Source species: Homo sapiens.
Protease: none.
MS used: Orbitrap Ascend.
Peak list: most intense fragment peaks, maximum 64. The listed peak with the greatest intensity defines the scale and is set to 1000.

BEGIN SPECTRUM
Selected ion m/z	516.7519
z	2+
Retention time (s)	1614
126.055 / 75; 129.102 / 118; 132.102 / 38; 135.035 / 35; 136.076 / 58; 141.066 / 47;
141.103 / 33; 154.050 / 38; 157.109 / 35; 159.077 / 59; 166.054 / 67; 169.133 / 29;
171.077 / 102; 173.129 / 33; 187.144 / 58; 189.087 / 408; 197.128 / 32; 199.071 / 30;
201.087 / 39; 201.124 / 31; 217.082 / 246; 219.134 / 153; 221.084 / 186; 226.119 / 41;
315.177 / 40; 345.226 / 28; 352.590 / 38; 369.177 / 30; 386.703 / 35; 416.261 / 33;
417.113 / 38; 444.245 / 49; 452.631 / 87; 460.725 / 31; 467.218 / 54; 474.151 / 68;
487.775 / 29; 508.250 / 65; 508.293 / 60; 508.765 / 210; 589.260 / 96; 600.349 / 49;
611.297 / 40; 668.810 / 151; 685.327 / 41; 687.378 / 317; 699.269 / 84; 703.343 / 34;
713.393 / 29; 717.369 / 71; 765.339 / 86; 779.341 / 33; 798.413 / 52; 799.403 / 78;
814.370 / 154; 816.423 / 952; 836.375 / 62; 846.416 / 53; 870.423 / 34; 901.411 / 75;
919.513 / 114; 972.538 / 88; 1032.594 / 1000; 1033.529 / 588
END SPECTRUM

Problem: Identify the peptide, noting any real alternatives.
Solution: SEESRPQSL
Confidence in the match: secure

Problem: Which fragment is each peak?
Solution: y1+ at 132.10, y2+ at 219.13, y4+ at 444.25, y5+ at 600.35, y6+ at 687.38, y7+ at 816.42, b2+ at 217.08, b5+ at 589.26, b7+ at 814.37, b8+ at 901.41, y2-H2O+ at 201.12, y7-H2O+ at 798.41, y7-NH3+ at 799.40, b2-H2O+ at 199.07, a2+ at 189.09

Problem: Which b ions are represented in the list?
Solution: b2, b5, b7 and b8.

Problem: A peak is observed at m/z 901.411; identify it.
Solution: Ion: b8+. m/z: 901.411. Corresponds to the first 8 residues (SEESRPQS), charge 1+.